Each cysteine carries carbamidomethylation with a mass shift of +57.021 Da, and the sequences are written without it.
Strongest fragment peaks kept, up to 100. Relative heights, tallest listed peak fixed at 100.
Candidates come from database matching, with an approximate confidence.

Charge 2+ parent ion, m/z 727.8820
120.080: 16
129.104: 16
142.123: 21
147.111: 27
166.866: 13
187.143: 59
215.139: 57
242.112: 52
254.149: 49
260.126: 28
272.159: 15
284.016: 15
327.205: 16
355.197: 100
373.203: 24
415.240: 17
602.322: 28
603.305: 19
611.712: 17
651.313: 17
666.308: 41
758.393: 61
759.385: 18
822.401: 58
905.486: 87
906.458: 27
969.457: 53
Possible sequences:
* ITGTIFGVSGDM(ox)LK, secure
Modifications: oxidation on M12
Monoisotopic mass: 1453.7487 Da
Backbone bonds with an ion: 7 of 13
Protein: PTS system glucose-specific EIICBA component (exp5, P35595)
Measured neutral mass: 1453.749 Da
Residues whose order the peaks leave open: I1-T2, G7-V8, S9-L13
Interpreted peaks: 120.080 (immonium F), 147.111 (y1+), 187.143 (a2+), 215.139 (b2+), 254.149 (b3-H2O+), 272.159 (b3+), 355.197 (b4-H2O+), 373.203 (b4+), 666.308 (y6+), 822.401 (y8+), 969.457 (y9+)

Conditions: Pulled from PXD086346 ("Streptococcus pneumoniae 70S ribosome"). Source organism: Streptococcus pneumoniae TIGR4. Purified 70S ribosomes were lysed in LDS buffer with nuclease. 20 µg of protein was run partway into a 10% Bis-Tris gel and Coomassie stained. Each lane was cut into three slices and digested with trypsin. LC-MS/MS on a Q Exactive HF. The sample: strain: TIGR4; material: purified 70S ribosome; genotype: wild type; extract: in-gel trypsin digest, three gel slices. Digestion: trypsin. The mass spectrometer was Q Exactive HF.